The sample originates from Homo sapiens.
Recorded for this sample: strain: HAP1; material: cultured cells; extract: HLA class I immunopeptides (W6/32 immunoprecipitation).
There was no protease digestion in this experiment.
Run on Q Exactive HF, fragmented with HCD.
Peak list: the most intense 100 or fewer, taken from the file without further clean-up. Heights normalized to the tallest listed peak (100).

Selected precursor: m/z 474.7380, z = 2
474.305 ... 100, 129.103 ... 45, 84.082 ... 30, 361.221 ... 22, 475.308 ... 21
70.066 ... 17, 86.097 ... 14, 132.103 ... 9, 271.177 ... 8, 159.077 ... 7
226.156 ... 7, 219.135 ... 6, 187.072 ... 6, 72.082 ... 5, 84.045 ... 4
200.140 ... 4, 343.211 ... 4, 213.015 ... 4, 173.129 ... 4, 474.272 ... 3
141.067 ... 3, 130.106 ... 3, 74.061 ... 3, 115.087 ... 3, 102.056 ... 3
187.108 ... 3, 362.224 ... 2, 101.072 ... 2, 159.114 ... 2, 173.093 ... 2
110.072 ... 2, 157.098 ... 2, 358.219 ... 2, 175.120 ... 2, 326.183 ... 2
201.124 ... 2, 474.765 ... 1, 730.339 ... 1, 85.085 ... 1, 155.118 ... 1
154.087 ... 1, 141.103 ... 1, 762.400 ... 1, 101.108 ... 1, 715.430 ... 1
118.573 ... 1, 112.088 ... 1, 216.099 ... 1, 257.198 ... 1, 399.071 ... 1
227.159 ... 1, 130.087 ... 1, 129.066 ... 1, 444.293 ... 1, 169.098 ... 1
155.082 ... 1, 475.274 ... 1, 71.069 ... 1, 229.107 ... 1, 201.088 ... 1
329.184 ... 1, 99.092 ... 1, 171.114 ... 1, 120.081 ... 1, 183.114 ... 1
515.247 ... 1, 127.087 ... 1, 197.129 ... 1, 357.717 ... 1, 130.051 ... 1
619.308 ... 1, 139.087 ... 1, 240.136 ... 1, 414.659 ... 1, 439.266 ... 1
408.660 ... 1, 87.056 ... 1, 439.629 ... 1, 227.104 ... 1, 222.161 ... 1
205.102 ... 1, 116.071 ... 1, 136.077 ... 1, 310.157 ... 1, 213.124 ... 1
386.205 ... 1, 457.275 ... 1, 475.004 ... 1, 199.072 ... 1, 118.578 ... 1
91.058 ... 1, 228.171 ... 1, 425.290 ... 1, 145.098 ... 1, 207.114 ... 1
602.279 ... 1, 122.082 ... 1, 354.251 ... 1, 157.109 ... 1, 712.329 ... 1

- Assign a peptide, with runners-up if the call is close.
  GEAKESQSI 0.99

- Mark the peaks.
  84.045 Imm-E-H2O, 84.082 Imm-K-NH3, 85.085 Imm-K-NH3 isotope, 86.097 Imm-L/I, 101.072 Imm-Q, 101.108 Imm-K, 102.056 Imm-E, 132.103 y1, 159.077 a2, 187.072 b2, 201.124 y2-H2O, 219.135 y2, 329.184 y3-H2O, 386.205 b4, 515.247 b5, 602.279 b6, 712.329 b7-H2O, 730.339 b7, 762.400 y7

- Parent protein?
  Ankyrin repeat domain-containing protein 18A (ANKRD18A, Q8IVF6), residues 528 to 536 (shared; other genes: 1).

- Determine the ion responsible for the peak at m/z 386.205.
  The peak at m/z 386.205 is the ion b4, which here means the first 4 residues (GEAK), charge 1+.

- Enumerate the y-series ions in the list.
  y1, y2 and y7.

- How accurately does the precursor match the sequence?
  Calculated m/z 474.7353 implies an error of +5.7 ppm.